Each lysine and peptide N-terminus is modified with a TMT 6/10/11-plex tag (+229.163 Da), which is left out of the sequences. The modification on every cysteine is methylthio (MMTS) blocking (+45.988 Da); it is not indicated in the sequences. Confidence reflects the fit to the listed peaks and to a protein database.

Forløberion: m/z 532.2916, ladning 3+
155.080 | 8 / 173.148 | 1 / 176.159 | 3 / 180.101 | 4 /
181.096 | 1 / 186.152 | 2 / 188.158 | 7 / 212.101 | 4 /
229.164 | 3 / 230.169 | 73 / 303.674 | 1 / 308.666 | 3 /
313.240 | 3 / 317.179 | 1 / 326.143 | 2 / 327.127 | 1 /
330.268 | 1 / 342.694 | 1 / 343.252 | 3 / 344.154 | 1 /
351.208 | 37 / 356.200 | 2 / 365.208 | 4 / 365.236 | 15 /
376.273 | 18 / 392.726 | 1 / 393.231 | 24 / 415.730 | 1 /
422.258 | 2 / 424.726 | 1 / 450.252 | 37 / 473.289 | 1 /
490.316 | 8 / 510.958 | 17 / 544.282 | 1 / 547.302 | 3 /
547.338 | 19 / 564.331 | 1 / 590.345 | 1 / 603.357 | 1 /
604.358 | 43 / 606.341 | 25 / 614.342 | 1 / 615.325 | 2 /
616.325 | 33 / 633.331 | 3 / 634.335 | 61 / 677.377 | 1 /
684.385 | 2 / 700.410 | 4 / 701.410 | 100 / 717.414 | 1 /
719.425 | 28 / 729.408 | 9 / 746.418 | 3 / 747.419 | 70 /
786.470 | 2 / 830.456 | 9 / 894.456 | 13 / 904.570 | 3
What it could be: {"YGPSLM[Oxidation]PGGNK": "99%"}
Chemical formula: C65[13C]8H117N15[15N]2O20S
Calculated mass: 1593.8591 Da
Precursor mass error: -3.8 ppm
Explained intensity: 91%
Backbone bonds with an ion: 10 of 10
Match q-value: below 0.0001
Neutral mass: 1593.853 Da
Residues whose order the peaks leave open: none
Peak annotations: y1 (376.273), y2 (490.316), y3 (547.338), y4 (604.358), y5 (701.410), y5^2+ (351.208), y6^2+ (424.726), b1 (393.231), b2 (450.252), b3 (547.302), b4 (634.335), b5 (747.419), b6 (894.456), y2-NH3 (473.289), y5-NH3 (684.385), y5-NH3^2+ (342.694), y6-CH4SO^2+ (392.726), b4-H2O (616.325), b5-H2O (729.408), b6-CH4SO (830.456), a1 (365.236), a2 (422.258), a4 (606.341), a5 (719.425), prec-CH4SO^3+ (510.958), int GP (155.080), int PGG (212.101), int PGGN (326.143), tag ion (230.169)

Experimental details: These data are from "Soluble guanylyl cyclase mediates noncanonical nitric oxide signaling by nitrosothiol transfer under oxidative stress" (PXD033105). The study's record names Mus musculus and Rattus norvegicus. The enzyme used for digestion was trypsin. Instrument used: Q Exactive HF.